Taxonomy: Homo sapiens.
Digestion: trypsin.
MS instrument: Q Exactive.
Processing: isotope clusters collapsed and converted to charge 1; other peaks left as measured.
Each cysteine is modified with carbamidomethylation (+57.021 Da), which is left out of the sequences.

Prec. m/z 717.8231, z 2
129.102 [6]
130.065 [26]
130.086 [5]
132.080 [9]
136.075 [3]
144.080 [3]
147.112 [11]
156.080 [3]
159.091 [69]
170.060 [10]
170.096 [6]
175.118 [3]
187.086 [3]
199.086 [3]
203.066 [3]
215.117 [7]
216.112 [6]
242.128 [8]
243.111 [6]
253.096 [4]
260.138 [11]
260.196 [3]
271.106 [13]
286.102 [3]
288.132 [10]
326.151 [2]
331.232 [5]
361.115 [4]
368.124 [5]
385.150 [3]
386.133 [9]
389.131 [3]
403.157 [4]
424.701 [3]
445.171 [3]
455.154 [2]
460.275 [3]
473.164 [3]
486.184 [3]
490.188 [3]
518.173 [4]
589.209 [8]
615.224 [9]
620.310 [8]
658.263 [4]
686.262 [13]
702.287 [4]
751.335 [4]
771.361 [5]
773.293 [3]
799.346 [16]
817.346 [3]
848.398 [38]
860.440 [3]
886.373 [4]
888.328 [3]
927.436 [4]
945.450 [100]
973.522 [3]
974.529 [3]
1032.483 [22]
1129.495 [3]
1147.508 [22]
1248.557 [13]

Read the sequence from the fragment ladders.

Neutral mass 1433.632 Da (precursor m/z 717.8231, 2+).

From the C-terminus, the y series, with water plus one proton (19.018) as its origin:
y1 147.112: +128.094 = K
y2 260.196: +113.084 = L/I
y3 331.232: +71.036 = A
y4 460.275: +129.043 = E
y5 620.310: +160.035 = C(+57.02)
y6 751.335: +131.025 = M
y7 848.398: +97.063 = P
y8 945.450: +97.052 = P
y9 1032.483: +87.033 = S
y10 1147.508: +115.025 = D
y11 1248.557: +101.049 = T
From the end of the y ladder to the whole peptide (MH+): 186.08 = W

b series, read from the N-terminus, starting from a proton (1.007):
b2 288.132: +287.125 = a gap that could be M + R, or T + W
b3 403.157: +115.025 = D
b4 490.188: +87.031 = S

The match is WTDSPPMCEAIK (calculated mass 1433.632 Da). These steps cannot tell L from I.

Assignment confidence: very high, 99%
Annotated peaks:
y1-H2O+ 129.10
y1-NH3+ 130.09
y1+ 147.11
imm. W 159.09
DS internal 203.07
a2+ 260.14
y2+ 260.20
b2+ 288.13
PPM internal 326.15
y3+ 331.23
CEA internal 361.12
b3-H2O+ 385.15
PMC internal 389.13
b3+ 403.16
y7++ 424.70
y4+ 460.28
PPMC internal 486.18
b4+ 490.19
PMCE internal 518.17
PMCEA internal 589.21
PPMCE internal 615.22
y5+ 620.31
PPMCEA internal 686.26
PMCEAI internal 702.29
y6+ 751.34
y7+ 848.40
y8-H2O+ 927.44
y8+ 945.45
y9+ 1032.48
y10-H2O+ 1129.50
y10+ 1147.51
y11+ 1248.56